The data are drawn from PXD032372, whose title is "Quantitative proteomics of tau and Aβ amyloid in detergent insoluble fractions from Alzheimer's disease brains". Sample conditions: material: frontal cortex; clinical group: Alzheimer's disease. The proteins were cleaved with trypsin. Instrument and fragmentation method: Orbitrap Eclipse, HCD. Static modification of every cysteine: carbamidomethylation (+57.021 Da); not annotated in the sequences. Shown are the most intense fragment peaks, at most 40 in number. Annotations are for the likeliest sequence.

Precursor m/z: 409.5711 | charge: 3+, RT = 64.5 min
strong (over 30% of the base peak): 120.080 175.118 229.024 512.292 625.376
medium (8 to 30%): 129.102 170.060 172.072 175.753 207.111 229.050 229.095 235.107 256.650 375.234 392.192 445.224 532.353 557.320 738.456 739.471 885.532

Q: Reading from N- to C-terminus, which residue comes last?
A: Arginine, R.

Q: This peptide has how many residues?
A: Number of residues: 11.

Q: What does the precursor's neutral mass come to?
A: M = (m/z − 1.00728) × 3 = 1225.691 Da.

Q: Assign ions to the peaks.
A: y1 +R (175.12); y3 +IS (375.23); y4 +H (512.29); y4++ (256.65); y5 +I (625.38); y6 +I (738.46); y7 +F (885.53); int GN (172.07); int GGN (229.10); immonium F (120.08)

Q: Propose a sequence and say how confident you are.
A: LGGNFIIHISR
Confidence: very strong, 99%

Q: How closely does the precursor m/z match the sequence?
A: We calculate m/z 409.5717, so the error is -1.4 ppm.

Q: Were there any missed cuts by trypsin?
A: Zero.

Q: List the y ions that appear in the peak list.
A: y1, y3, y4, y5, y6 and y7.

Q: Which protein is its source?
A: Leucine-rich repeat and fibronectin type-III domain-containing protein 2 (LRFN2, Q9ULH4), residues 59 to 69.